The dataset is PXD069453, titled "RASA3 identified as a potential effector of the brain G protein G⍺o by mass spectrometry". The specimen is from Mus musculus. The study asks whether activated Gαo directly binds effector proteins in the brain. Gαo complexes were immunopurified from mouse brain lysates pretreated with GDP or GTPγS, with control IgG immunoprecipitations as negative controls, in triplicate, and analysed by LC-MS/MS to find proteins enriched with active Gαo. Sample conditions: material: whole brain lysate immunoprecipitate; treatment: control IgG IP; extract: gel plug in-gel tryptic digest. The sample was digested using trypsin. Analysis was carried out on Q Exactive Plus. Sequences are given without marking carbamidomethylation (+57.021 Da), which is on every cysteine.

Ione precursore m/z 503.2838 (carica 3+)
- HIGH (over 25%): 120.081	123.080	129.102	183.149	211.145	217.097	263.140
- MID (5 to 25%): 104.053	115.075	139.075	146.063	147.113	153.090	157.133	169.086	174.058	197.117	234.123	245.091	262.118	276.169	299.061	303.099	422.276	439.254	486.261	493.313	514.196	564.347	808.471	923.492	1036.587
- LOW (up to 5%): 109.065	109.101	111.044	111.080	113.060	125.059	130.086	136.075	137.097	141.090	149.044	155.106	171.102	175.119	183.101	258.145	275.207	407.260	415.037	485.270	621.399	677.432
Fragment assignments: 104.053 -> immonium M, 120.081 -> immonium F, 129.102 -> y1-H2O, 130.086 -> y1-NH3, 147.113 -> y1, 234.123 -> a2, 245.091 -> b2-NH3, 262.118 -> b2, 275.207 -> y2, 422.276 -> y3, 439.254 -> internal PILD, 493.313 -> y4, 564.347 -> y5, 677.432 -> y6, 808.471 -> y7, 923.492 -> y8, 1036.587 -> y9
Peptide matches:
- FNPILDMLAAFKK, 99%
Mods: none | Error: +1.8 ppm | Matched intensity: 44% | Bond coverage: 10 of 12 | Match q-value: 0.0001 | Neutral mass: 1506.830 Da